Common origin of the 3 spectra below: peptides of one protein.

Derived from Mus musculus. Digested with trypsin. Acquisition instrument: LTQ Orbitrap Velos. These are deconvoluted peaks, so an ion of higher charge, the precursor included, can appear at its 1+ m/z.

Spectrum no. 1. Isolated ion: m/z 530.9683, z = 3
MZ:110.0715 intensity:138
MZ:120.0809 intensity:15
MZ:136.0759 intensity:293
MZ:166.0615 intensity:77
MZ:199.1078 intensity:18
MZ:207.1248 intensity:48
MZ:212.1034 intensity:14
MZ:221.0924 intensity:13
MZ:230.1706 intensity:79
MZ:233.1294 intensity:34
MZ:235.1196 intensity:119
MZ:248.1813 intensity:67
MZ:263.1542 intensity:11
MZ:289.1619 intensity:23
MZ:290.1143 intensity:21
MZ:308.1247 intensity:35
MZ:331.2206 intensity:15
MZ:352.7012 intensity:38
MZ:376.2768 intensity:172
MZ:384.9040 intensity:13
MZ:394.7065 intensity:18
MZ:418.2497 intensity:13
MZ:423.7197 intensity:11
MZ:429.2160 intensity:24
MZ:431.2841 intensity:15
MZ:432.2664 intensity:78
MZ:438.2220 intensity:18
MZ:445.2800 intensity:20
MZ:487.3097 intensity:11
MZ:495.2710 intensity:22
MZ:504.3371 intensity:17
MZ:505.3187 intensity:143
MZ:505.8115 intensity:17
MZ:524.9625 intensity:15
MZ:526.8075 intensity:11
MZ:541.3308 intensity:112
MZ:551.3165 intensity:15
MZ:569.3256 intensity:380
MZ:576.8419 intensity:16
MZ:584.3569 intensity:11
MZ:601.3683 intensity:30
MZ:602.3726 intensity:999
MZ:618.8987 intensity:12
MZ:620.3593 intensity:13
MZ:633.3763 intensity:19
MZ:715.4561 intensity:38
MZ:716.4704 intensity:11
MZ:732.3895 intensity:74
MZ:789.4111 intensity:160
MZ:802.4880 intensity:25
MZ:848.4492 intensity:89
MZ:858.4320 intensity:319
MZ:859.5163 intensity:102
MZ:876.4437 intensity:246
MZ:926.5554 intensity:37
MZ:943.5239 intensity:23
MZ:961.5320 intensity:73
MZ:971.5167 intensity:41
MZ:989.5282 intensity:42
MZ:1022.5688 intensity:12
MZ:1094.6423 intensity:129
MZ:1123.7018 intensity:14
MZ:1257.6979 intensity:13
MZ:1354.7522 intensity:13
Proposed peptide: [+229.1629]-TTHYGSLPQ[+0.9840]K[+229.1629] - near certain, 98%
Fragment matches: 110.0715 -> immonium H; 136.0759 -> immonium Y; 221.0924 -> int YG; 230.1706 -> cleaved tag; 290.1143 -> int YGS-H2O; 308.1247 -> int YGS; 331.2206 -> b_1; 376.2768 -> y_1; 432.2664 -> b_2; 487.3097 -> y_2-H2O; 495.2710 -> b_7^2; 505.3187 -> y_2; 524.9625 -> precursor-H2O^3; 541.3308 -> a_3; 551.3165 -> b_3-H2O; 569.3256 -> b_3; 602.3726 -> y_3; 715.4561 -> y_4; 732.3895 -> b_4; 789.4111 -> b_5; 802.4880 -> y_5; 848.4492 -> a_6; 858.4320 -> b_6-H2O; 859.5163 -> y_6; 876.4437 -> b_6; 961.5320 -> a_7; 971.5167 -> b_7-H2O; 989.5282 -> b_7; 1022.5688 -> y_7

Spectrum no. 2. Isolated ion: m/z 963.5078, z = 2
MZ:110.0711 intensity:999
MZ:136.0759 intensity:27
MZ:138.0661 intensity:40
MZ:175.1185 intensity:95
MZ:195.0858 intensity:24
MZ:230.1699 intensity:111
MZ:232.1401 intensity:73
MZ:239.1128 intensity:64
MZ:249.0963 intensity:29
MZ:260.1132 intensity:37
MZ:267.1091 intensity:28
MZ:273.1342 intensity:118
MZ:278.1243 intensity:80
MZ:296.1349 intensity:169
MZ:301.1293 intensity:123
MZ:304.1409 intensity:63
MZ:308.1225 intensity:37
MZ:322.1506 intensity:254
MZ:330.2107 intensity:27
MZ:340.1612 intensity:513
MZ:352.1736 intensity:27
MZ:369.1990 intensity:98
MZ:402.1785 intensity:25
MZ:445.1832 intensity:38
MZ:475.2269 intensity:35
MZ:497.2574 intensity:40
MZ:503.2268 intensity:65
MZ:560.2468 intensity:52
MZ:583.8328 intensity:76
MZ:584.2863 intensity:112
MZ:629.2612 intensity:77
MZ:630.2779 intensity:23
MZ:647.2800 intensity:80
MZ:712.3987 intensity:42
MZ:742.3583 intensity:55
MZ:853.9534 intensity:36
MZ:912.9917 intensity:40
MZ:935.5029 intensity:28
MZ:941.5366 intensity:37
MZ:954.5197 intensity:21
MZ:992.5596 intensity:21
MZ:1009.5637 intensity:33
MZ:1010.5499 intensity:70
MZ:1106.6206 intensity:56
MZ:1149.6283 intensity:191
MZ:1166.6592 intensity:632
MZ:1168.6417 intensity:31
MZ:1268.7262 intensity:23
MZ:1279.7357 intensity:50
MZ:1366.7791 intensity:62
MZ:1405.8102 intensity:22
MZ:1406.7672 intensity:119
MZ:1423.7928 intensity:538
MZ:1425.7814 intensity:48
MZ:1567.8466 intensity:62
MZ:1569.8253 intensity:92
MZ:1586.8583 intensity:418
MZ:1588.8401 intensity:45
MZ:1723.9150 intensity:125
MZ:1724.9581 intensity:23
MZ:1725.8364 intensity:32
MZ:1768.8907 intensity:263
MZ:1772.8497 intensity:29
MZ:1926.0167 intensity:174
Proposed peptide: TTHYGSLPQK[+229.1629]SQHGR - near certain, 99%
Fragment matches: 110.0711 -> immonium H; 136.0759 -> immonium Y; 175.1185 -> y_1; 195.0858 -> int HG; 230.1699 -> cleaved tag; 232.1401 -> y_2; 239.1128 -> int TH; 273.1342 -> int HY-CO; 301.1293 -> int HY; 308.1225 -> int YGS; 322.1506 -> b_3-H2O; 340.1612 -> b_3; 352.1736 -> y_3-NH3; 369.1990 -> y_3; 402.1785 -> int THY; 445.1832 -> int HYGS; 475.2269 -> a_4; 497.2574 -> y_4; 503.2268 -> b_4; 560.2468 -> b_5; 583.8328 -> y_8^2; 584.2863 -> y_5; 629.2612 -> b_6-H2O; 647.2800 -> b_6; 712.3987 -> y_11^2; 742.3583 -> b_7-H2O; 853.9534 -> y_13-NH3^2; 912.9917 -> y_14^2; 941.5366 -> y_6; 1149.6283 -> y_8-NH3; 1166.6592 -> y_8; 1279.7357 -> y_9; 1366.7791 -> y_10; 1406.7672 -> y_11-NH3; 1423.7928 -> y_11; 1569.8253 -> y_12-NH3; 1586.8583 -> y_12; 1723.9150 -> y_13; 1926.0167 -> precursor

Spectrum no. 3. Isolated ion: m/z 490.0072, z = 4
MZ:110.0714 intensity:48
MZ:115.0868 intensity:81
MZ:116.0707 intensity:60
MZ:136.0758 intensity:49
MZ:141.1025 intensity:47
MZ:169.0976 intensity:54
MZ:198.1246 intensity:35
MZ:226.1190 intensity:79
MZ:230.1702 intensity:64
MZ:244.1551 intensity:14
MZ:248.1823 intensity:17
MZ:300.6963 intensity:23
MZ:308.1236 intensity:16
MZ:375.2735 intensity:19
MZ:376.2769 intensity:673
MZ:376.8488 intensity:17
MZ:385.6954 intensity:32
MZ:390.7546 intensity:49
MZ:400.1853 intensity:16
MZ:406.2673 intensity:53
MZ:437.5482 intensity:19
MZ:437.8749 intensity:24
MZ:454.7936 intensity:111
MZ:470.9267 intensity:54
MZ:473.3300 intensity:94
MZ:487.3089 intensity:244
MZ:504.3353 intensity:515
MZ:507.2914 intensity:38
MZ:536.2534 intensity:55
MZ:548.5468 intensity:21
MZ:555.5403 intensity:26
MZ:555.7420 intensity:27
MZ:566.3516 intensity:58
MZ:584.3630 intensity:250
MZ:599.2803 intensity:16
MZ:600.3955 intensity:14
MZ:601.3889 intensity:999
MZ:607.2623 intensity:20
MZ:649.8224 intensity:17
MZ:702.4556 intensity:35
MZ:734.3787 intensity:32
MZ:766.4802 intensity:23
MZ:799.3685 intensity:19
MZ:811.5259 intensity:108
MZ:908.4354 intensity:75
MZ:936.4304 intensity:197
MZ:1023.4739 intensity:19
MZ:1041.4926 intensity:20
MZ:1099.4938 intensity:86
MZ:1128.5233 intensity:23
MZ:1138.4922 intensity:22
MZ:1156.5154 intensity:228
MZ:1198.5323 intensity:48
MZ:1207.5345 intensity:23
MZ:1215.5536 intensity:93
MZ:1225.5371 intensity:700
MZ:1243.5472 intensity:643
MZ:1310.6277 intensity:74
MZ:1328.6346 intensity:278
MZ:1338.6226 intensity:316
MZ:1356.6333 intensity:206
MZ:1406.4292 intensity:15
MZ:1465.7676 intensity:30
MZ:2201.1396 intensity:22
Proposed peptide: DSHTRTTHYGSLPQK[+229.1629] - near certain, 99%
Fragment matches: 110.0714 -> immonium H; 136.0758 -> immonium Y; 198.1246 -> int PQ-CO; 226.1190 -> int PQ; 230.1702 -> cleaved tag; 244.1551 -> y_2-NH3^2; 308.1236 -> int YGS; 376.2769 -> y_1; 400.1853 -> b_7^2; 487.3089 -> y_2-NH3; 504.3353 -> y_2; 584.3630 -> y_3-NH3; 601.3889 -> y_3; 799.3685 -> b_7; 908.4354 -> a_8; 936.4304 -> b_8; 1099.4938 -> b_9; 1128.5233 -> a_10; 1156.5154 -> b_10; 1215.5536 -> a_11; 1225.5371 -> b_11-H2O; 1243.5472 -> b_11; 1328.6346 -> a_12; 1338.6226 -> b_12-H2O; 1356.6333 -> b_12

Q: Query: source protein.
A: Myelin basic protein (Mbp, P04370).

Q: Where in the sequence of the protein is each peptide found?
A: DSHTRTTHYGSLPQK (191-205), TTHYGSLPQK (196-205), TTHYGSLPQKSQHGR (196-210).

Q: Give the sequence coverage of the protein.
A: covered=20; length=250 residues; coverage=8%